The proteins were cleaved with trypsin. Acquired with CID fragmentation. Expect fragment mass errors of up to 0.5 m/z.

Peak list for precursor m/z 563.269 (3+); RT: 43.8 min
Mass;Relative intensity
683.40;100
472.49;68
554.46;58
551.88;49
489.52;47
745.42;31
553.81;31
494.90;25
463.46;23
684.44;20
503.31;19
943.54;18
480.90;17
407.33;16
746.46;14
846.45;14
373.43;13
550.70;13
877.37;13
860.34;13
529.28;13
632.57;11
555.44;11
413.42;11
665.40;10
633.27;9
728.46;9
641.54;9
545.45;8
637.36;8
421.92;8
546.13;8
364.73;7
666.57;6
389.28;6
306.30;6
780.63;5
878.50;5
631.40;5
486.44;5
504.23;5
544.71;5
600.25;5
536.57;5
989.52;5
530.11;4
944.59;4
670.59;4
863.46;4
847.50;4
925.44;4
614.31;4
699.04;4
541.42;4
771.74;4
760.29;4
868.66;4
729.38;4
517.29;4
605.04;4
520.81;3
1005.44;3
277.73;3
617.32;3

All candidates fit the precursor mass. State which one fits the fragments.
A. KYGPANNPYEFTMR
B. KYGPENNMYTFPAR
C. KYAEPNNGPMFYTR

A = KYGPANNPYEFTMR. Looking at matched b and y ions, we get 20 for A, 4 for B and 6 for C.

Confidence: 99%
Identified fragments: 683.40 y5, 472.49 y7^2+, 554.46 y4, 745.42 b7, 463.46 y7-18^2+, 684.44 y5 M+1, 503.31 b9^2+, 943.54 y7, 407.33 y3, 746.46 b7 M+1, 846.45 y6, 373.43 b7^2+, 529.28 y8^2+, 632.57 b11-18^2+, 555.44 y4 M+1, 665.40 y5-18, 641.54 b11^2+, 421.92 b8^2+, 389.28 y3-18, 306.30 y2, 780.63 y13^2+, 631.40 b6, 944.59 y7 M+1, 670.59 y11^2+, 847.50 y6 M+1, 699.04 y12^2+, 517.29 b5, 277.73 y4^2+